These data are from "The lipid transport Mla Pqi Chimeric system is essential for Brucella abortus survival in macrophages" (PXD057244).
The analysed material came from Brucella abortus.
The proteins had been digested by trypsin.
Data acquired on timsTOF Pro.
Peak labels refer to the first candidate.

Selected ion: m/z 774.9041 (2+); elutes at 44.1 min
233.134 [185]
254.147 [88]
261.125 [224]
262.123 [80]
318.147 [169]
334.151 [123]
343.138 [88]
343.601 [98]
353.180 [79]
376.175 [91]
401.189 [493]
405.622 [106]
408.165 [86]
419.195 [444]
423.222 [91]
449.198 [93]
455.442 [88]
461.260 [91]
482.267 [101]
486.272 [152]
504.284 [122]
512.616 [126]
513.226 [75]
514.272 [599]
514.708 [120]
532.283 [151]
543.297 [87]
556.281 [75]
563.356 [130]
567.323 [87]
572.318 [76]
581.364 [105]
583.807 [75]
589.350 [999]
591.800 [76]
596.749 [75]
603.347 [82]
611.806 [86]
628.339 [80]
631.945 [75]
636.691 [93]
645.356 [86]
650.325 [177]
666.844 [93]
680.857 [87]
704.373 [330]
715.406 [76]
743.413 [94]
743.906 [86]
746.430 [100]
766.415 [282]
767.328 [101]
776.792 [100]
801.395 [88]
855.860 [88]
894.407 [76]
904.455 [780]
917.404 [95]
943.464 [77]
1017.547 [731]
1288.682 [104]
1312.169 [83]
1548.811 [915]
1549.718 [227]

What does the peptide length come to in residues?
14 residues.

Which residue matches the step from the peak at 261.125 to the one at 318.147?
The step is 57.022; glycine (G) has residue mass 57.021 and matches it.

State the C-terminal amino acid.
Arginine, written R.

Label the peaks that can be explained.
589.350 y5+
704.373 y6+
904.455 y8+
1017.547 y9+
1288.682 y12+
261.125 b2+
318.147 b3+
419.195 b4+
532.283 b5+
645.356 b6+
572.318 y5-NH3+
254.147 b3-CH4SO+
401.189 b4-H2O+
514.272 b5-H2O+
581.364 b6-CH4SO+
233.134 a2+
504.284 a5+
1548.811 prec+

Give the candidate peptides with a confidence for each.
1. M[Oxidation]IGTILEADPFLGR (confidence 0.90)